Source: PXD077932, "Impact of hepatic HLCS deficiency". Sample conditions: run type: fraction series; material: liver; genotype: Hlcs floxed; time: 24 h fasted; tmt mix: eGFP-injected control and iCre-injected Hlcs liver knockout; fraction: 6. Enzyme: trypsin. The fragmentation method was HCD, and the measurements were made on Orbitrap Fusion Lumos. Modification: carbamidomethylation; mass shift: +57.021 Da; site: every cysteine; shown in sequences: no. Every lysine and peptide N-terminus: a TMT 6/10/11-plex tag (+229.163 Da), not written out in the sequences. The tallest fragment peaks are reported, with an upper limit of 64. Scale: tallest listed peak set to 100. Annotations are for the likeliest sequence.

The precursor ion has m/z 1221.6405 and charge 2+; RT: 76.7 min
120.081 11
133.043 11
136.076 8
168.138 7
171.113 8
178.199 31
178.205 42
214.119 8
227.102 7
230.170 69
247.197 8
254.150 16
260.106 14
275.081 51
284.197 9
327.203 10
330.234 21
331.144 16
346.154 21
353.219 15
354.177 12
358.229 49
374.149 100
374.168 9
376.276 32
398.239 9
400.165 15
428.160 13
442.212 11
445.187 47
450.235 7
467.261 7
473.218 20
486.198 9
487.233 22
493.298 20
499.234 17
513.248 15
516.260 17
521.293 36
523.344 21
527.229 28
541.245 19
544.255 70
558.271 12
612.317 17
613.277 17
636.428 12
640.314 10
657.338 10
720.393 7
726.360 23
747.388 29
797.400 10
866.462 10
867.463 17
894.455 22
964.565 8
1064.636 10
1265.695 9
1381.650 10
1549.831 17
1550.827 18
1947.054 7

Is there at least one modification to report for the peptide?
No, there is none to report.

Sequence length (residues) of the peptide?
Number of residues: 16.

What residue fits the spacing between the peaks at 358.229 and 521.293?
Observed 163.064, residue mass 163.063, matched to tyrosine (Y).

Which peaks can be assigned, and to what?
{"376.276": "y1 +K", "523.344": "y2 +F", "636.428": "y3 +I", "964.565": "y6 +QAE", "1265.695": "y9 +SDV", "358.229": "b1 +Q", "521.293": "b2 +Y", "747.388": "b4 +PE", "894.455": "b5 +F", "330.234": "a1", "493.298": "a2", "866.462": "a5", "486.198": "internal-PWSD", "120.081": "Imm-F", "136.076": "Imm-Y", "230.170": "whole tag"}

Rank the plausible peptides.
1. QYPEFPWSDVQAEIFK [near certain, 99%]